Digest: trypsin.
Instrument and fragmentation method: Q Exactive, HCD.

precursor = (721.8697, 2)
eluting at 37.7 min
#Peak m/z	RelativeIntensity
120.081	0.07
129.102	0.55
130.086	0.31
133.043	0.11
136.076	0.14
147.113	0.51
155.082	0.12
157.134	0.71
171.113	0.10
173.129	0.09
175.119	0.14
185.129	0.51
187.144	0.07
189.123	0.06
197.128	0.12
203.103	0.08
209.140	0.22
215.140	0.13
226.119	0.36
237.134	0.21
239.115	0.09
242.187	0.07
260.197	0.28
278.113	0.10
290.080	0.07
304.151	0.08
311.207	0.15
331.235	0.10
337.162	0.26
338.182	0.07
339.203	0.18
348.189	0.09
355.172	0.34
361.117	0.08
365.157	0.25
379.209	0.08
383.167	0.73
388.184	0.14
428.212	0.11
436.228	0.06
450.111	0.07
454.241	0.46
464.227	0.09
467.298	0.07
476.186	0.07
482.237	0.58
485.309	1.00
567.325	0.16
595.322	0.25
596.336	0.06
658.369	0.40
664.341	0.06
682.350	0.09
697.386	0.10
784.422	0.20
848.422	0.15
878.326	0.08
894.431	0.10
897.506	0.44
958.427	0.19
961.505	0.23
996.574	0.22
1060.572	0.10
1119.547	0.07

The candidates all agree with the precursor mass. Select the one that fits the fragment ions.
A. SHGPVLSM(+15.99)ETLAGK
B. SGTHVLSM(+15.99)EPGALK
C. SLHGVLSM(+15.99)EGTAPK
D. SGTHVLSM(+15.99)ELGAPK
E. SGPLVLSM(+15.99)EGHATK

Candidate B, SGTHVLSM(+15.99)EPGALK.

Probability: 99%
Matched peaks: y5 485.31 | b4 383.17 | b5 482.24 | y1-H2O 129.10 | y1 147.11 | a5 454.24 | y9-CH4SO 897.51 | internal-PGA 226.12 | a4 355.17 | y1-NH3 130.09 | y2 260.20 | b4-H2O 365.16 | b6 595.32 | y9 961.51 | y10-CH4SO 996.57 | y8-CH4SO 784.42 | b9 958.43 | internal-PGAL 339.20 | a6 567.33 | y8 848.42 | y3 331.24 | y7-CH4SO 697.39 | b9-CH4SO 894.43 | y10 1060.57 | b7 682.35 | b5-H2O 464.23 | internal-THV 338.18 | b12-CH4SO 1119.55 | y2-H2O 242.19 | y6-H2O 596.34 | b7-H2O 664.34